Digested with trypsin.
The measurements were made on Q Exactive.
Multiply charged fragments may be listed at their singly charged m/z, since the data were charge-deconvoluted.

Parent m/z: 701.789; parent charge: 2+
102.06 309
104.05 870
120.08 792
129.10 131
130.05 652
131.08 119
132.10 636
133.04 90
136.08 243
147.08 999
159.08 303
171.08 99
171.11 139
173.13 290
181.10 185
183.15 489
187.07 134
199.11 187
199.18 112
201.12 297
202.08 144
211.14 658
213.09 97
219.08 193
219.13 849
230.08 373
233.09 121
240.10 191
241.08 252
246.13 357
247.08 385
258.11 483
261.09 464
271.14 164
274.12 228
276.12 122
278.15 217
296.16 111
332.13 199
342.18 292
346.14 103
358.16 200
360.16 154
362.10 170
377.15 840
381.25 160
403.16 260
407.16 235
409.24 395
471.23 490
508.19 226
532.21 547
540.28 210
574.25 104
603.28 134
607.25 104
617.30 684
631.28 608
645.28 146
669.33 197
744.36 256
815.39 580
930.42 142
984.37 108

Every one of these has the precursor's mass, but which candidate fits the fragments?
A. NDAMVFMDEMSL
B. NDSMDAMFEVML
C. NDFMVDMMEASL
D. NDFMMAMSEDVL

Choose C, NDFMVDMMEASL. The counts of b and y ions that match are 3 for A, 2 for B, 6 for C and 4 for D.

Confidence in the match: very strong, 99%
Peak identities:
m/z 132.10: y1
m/z 219.13: y2
m/z 230.08: b2
m/z 377.15: b3
m/z 508.19: b4
m/z 607.25: b5
m/z 201.12: y2-H2O
m/z 202.08: a2
m/z 332.13: int. MEA
m/z 346.14: int. MVD
m/z 102.06: imm. E
m/z 104.05: imm. M
m/z 120.08: imm. F